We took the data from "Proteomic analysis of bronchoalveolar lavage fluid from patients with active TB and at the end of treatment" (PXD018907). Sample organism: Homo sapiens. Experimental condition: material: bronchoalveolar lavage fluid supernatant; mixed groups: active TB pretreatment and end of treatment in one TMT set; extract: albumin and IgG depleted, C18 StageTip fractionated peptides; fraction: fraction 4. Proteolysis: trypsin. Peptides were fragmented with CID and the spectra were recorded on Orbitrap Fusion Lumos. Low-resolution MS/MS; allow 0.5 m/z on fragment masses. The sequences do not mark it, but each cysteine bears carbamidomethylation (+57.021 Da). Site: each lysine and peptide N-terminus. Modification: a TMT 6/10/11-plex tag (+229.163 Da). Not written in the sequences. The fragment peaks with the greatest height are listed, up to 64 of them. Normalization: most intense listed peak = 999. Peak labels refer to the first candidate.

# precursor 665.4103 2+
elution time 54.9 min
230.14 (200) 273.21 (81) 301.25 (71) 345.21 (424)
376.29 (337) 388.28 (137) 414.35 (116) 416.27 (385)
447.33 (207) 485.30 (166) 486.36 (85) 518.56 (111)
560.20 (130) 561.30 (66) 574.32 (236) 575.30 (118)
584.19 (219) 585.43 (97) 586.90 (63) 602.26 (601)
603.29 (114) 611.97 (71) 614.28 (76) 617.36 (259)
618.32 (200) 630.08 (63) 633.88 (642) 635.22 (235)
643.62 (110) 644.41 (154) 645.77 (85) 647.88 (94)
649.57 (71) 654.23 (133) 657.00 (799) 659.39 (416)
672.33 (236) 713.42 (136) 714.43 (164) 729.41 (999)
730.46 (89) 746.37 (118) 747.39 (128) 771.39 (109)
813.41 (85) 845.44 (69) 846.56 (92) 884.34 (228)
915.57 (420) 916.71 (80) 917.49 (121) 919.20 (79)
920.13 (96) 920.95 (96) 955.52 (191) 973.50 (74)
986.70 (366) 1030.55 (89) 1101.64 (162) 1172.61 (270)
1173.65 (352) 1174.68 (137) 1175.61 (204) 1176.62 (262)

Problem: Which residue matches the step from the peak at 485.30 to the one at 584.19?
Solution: They sit 98.89 apart, and that matches valine (V) (residue mass 99.07).

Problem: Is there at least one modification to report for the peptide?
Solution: No reportable modification.

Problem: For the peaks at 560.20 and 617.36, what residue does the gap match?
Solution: Subtraction gives 57.16, which matches the residue mass of glycine (G) (57.02).

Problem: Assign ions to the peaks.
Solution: a1 273.21, b1 301.25, y1 376.29, b2 414.35, b3 485.30, y3 560.20, b4 584.19, y4 617.36, b5 713.42, y5 746.37, y6 845.44

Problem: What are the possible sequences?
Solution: AIAVEGPSK, probability 0.99

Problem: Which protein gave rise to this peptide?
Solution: Filamin-A (FLNA, P21333), residues 2272 to 2280.